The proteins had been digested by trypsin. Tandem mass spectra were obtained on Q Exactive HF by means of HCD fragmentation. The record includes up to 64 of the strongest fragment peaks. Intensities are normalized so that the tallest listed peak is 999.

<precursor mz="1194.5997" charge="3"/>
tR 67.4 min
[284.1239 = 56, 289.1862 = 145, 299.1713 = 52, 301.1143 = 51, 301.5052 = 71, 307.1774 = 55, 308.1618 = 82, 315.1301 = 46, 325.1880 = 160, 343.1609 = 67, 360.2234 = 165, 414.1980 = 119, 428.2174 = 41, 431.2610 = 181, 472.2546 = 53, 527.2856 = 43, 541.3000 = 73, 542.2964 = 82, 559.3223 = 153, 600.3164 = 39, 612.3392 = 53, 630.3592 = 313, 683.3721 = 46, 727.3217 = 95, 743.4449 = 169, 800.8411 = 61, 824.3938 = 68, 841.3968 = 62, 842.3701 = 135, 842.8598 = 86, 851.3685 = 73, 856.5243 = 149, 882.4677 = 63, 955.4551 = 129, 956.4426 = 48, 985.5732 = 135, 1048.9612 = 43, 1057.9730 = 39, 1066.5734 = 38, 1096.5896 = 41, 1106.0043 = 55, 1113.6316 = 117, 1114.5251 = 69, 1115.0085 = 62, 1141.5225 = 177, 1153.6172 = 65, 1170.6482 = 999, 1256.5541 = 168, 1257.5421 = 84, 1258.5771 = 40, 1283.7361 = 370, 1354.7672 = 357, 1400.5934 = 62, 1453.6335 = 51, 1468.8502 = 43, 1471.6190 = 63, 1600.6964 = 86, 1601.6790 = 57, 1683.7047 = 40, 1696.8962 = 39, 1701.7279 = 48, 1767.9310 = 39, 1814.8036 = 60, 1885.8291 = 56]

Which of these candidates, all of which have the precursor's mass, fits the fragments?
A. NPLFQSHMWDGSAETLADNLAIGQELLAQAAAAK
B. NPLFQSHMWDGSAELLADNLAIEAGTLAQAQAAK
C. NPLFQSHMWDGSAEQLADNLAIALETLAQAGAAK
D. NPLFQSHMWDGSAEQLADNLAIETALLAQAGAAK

A, that is, NPLFQSHMWDGSAETLADNLAIGQELLAQAAAAK. Number of matched b and y ions: 31 for A, 12 for B, 12 for C and 12 for D.

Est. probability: 99%
Explained peaks:
289.1862 → y3
299.1713 → int. NLA
301.1143 → int. ADN
307.1774 → b3-H2O
308.1618 → b3-NH3
315.1301 → int. GQE
325.1880 → b3
343.1609 → int. DNL
360.2234 → y4
414.1980 → int. LADN
431.2610 → y5
472.2546 → b4
542.2964 → y6-NH3
559.3223 → y6
600.3164 → b5
630.3592 → y7
727.3217 → b13-H2O++
743.4449 → y8
800.8411 → b14++
824.3938 → b7
842.3701 → b15-H2O++
842.8598 → b15-NH3++
851.3685 → b15++
856.5243 → y9
955.4551 → b8
985.5732 → y10
1048.9612 → b19-H2O++
1057.9730 → b19++
1096.5896 → y11-NH3
1106.0043 → b20-NH3++
1113.6316 → y11
1114.5251 → b20++
1141.5225 → b9
1153.6172 → y12-NH3
1170.6482 → y12
1256.5541 → b10
1283.7361 → y13
1354.7672 → y14
1400.5934 → b12
1453.6335 → b13-H2O
1471.6190 → b13
1600.6964 → b14
1683.7047 → b15-H2O
1696.8962 → y17
1701.7279 → b15
1767.9310 → y18
1814.8036 → b16
1885.8291 → b17